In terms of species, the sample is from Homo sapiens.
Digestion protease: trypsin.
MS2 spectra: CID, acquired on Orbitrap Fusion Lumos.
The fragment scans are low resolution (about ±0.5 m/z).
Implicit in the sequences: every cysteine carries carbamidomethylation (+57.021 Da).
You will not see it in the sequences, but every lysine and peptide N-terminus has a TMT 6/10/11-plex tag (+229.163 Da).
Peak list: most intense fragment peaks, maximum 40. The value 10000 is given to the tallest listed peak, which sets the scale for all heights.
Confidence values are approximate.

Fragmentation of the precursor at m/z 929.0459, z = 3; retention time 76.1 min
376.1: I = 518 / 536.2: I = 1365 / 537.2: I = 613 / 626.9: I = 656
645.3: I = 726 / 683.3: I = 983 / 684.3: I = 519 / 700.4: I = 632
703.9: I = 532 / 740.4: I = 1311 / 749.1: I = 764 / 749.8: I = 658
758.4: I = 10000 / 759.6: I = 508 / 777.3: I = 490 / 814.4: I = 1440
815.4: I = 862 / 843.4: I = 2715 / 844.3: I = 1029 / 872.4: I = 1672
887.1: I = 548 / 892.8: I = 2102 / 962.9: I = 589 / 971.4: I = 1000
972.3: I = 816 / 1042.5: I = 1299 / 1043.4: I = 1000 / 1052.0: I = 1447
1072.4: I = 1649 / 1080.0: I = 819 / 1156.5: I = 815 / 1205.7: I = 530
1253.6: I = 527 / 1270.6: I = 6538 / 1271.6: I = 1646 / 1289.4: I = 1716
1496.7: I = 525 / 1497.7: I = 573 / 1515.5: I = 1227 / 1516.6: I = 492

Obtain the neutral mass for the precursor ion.
2784.116 Da = 3 × (m/z − 1.00728).

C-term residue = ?
That is histidine (H).

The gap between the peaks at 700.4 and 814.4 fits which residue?
A difference of 114.0 is observed; it matches asparagine (N), residue mass 114.0.

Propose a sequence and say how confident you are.
SGYYNLDGGNPEGCTQCFCYGH
Conf.: firm, 99%

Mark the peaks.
{"y12 2+": 758.4, "b10": 1270.6, "y6": 843.4, "y10": 1289.4, "y15 2+": 872.4, "y8": 1072.4, "b10 iso1": 1271.6, "b17 2+": 1052.0, "b5": 814.4, "y4": 536.2, "b7": 1042.5, "y12": 1515.5, "y6 iso1": 844.3, "y7": 971.4, "y5": 683.3, "b9": 1156.5, "y10 2+": 645.3, "b4": 700.4, "b16-H2O 2+": 962.9, "b19 2+": 1205.7, "b10-NH3": 1253.6, "b12": 1496.7, "y3": 376.1, "y12 iso1": 1516.6, "b13 2+": 777.3}

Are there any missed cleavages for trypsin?
Missed sites: 0.